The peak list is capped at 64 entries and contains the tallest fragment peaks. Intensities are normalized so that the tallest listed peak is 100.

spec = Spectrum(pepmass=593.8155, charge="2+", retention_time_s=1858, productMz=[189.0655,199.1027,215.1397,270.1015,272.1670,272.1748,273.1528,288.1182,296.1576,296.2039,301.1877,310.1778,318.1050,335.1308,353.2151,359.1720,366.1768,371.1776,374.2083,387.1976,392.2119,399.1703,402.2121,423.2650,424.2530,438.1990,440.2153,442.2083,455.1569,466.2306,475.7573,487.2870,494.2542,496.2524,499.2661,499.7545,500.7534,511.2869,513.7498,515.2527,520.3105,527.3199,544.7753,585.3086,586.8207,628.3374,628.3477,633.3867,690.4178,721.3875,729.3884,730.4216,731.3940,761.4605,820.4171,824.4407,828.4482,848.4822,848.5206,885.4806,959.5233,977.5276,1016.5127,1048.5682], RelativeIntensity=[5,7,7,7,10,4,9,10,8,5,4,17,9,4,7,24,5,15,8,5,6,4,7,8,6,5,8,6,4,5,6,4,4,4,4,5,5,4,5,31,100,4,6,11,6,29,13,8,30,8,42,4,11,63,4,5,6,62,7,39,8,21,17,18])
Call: VAMGVTLGGEPR (confidence 0.99)
Mods: none; Chemical formula: C50H87N15O16S; Calculated mass: 1185.6176 Da; Precursor mass error: -1.0 ppm; Cleavages seen: 7 of 11; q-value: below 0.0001; From protein: 3-polyprenyl-4-hydroxybenzoate decarboxylase (CCNA_00315, A0A0H3C3A6); Taxon: Caulobacter vibrioides; Residues the ladder does not order: V1-A2, V5-T6, G9-E10, P11-R12
Fragment assignments: 729.3884 [b8] | 885.4806 [y9] | 515.2527 [y5] | 628.3374 [y6] | 359.1720 [b4] | 1016.5127 [y10] | 585.3086 [precursor-NH3 2+] | 440.2153 [y4-H2O] | 828.4482 [y8] | 499.7545 [y10-H2O 2+] | 272.1748 [y2]

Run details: This sample is of Caulobacter vibrioides NA1000 origin. Recorded for this sample: strain: NA1000; material: whole cells. For digestion, trypsin was used. Mass spectrometer used: timsTOF Pro.